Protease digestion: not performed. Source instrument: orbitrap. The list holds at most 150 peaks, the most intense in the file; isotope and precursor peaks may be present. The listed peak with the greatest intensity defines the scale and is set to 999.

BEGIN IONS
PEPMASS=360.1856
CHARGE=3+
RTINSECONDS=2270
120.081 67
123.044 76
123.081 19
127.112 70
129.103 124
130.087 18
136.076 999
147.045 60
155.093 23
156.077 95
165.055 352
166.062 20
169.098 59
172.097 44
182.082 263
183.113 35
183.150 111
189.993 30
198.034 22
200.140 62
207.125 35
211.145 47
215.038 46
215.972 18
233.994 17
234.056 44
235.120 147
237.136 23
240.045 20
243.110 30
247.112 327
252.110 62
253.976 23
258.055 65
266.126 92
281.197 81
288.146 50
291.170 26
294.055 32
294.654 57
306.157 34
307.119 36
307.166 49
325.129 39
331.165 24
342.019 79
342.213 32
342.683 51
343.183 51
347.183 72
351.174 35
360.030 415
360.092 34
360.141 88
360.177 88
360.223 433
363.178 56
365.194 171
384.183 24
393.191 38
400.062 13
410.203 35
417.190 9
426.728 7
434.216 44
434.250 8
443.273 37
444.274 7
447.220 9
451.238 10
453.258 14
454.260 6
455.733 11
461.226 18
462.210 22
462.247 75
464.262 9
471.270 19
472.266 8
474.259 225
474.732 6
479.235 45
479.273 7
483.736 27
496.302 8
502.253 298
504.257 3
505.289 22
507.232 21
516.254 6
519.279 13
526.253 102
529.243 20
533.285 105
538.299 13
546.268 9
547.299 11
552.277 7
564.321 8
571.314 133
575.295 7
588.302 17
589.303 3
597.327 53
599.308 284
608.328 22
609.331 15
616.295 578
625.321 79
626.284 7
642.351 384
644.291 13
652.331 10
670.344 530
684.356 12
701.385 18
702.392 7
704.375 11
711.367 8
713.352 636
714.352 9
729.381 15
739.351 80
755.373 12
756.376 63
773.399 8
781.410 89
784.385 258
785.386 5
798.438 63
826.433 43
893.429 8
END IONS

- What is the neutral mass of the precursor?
  The calculation (m/z − 1.00728) × 3 returns 1077.535 Da.

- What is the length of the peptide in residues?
  Length: 9 residues.

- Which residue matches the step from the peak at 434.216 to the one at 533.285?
  Observed 99.069, residue mass 99.068, matched to valine (V).

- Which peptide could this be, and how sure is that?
  APHQVHNLY [99%]

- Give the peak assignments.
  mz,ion
136.08,Y immonium
169.10,b2
182.08,y1
288.15,b3-H2O
306.16,b3
363.18,int. PHQ
365.19,int. HQV
384.18,b7-NH3++
417.19,b4-NH3
434.22,b4
447.22,y7-NH3++
455.73,y7++
462.25,int. PHQV
464.26,int. VHNL
479.24,int. QVHN
502.25,int. HQVH
504.26,y8++
505.29,a5
516.25,b5-NH3
529.24,y4-NH3
533.29,b5
546.27,y4
599.31,int. PHQVH
642.35,a6
652.33,b6-H2O
670.34,b6
713.35,int. PHQVHN
714.35,int. PHQVHN isotope
756.38,y6-NH3
773.40,y6
784.39,b7
785.39,b7 isotope
893.43,y7-NH3

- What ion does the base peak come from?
  m/z 136.076, ion Y immonium, the immonium ion of tyrosine.